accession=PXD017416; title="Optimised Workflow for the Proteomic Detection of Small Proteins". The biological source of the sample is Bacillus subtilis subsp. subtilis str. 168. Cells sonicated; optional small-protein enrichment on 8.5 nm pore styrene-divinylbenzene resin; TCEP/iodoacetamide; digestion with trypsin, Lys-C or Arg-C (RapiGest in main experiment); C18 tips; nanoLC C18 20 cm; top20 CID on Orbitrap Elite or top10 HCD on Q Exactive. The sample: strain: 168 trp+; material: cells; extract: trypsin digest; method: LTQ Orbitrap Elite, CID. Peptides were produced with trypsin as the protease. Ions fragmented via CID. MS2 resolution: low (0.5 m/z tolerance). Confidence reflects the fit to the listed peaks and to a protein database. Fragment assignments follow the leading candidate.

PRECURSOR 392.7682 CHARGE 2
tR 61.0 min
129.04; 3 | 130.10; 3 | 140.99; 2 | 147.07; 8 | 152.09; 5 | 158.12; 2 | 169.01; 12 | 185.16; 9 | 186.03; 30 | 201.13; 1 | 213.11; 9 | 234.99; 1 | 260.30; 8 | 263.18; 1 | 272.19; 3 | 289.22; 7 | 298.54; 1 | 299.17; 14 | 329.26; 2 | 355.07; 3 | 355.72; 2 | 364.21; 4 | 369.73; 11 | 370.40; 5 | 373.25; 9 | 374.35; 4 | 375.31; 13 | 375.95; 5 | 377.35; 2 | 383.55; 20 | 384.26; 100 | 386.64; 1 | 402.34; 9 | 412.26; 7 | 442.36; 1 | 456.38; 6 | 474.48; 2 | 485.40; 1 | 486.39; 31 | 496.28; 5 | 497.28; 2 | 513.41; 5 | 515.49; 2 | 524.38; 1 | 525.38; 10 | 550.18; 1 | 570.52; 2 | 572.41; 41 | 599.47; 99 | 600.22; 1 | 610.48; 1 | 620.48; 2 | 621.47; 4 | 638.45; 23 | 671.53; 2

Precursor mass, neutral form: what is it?
First m/z − 1.00728, then × 2: 783.522 Da.

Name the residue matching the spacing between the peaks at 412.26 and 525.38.
Peak-to-peak difference 113.12; matches leucine or isoleucine (L/I), residue mass 113.08.

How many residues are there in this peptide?
The peptide has 7 residues.

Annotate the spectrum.
147.07 y1; 260.30 y2; 373.25 y3; 486.39 y4; 599.47 y5; 186.03 b2; 299.17 b3; 412.26 b4; 525.38 b5; 638.45 b6; 129.04 y1-H2O; 169.01 b2-NH3; 621.47 b6-NH3; 383.55 p-H2O 2+

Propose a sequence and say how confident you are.
1) GQLILIK: 99%

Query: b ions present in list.
b2, b3, b4, b5 and b6.

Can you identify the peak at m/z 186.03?
m/z 186.03 = b2; the first 2 residues (GQ), charge 1+.